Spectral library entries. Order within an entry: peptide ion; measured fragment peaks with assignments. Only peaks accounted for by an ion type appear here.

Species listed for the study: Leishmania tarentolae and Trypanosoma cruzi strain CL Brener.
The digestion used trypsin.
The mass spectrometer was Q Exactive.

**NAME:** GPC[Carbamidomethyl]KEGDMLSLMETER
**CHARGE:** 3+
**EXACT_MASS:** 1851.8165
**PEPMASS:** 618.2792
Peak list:
[175.122, 109] [y1]|[405.213, 143] [y3]|[534.258, 482] [y4]|[665.301, 917] [y5]|[744.304, 111] [b7]
[778.388, 465] [y6]|[865.416, 1000] [y7]|[875.335, 291] [b8]
Conf.: very strong, 99%

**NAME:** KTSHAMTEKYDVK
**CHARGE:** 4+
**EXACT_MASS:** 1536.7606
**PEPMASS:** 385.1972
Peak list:
[110.072, 240] [Imm-H]|[129.103, 1000] [y1-18]|[130.086, 268] [y1-17]|[136.076, 350] [Imm-Y]|[147.113, 479] [y1]
[219.111, 113] [b4-17^2+]|[227.625, 52] [b4^2+]|[228.171, 67] [y2-18]|[246.181, 604] [y2]|[254.630, 96] [b5-17^2+]
[308.135, 49] [internal TSH-18]|[326.147, 56] [internal TSH]|[361.211, 146] [y3]|[380.940, 173] [precursor-17^4+]|[381.193, 82] [precursor-17^4+ iso1]
[436.880, 54] [y11^3+]|[437.213, 113] [b4-17]|[454.242, 85] [b4]|[470.565, 60] [y12^3+]|[508.254, 126] [b5-17]
[524.273, 211] [y4]|[652.366, 91] [y5]|[882.454, 85] [y7]
Conf.: very strong, 99%